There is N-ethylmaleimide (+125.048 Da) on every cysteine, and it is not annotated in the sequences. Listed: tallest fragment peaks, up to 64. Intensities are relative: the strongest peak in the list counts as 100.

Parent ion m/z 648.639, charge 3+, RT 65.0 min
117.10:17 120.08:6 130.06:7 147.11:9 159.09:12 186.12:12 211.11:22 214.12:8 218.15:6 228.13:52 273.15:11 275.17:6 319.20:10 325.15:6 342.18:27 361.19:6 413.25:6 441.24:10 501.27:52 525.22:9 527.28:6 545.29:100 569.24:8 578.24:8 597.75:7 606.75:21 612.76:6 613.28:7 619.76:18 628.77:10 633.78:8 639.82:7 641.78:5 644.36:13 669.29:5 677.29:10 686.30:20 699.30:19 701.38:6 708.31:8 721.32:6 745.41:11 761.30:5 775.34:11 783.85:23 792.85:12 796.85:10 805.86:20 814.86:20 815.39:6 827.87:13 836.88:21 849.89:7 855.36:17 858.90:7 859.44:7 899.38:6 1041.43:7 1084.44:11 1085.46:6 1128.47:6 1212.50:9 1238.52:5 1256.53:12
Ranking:
- VQNVFTGEWNTVPETAK, carrying an aluminium ion in place of three protons (+23.958 Da) at an undetermined site | 90%
Measured neutral mass: 1942.895 Da
Explained peaks: y1 (147.11) | y2 (218.15) | y3 (319.20) | y5 (545.29) | y5^2+ (273.15) | y6 (644.36) | y7 (745.41) | y8 (859.44) | y15^2+ (858.90) | b2 (228.13) | b3 (342.18) | b4 (441.24) | b8 (899.38) | b9 (1085.46) | y5-H2O (527.28) | y11-NH3 (1238.52) | y11-NH3^2+ (619.76) | y15-H2O^2+ (849.89) | b2-NH3 (211.11) | b3-NH3 (325.15) | a4 (413.25) | internal-NV-CO (186.12) | internal-NV (214.12) | internal-NVF (361.19) | immonium F (120.08) | immonium W (159.09)

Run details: Species in the dataset: Yarrowia lipolytica and Rhodotorula toruloides. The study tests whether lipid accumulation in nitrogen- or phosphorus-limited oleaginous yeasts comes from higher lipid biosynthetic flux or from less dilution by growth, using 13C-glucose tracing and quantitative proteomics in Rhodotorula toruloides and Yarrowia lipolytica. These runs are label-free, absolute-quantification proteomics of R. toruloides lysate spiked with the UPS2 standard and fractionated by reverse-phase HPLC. Recorded for this sample: strain: IFO0880; material: cells; method: label-free data-dependent acquisition, Orbitrap Fusion Lumos. enzyme=trypsin. The fragmentation method was HCD.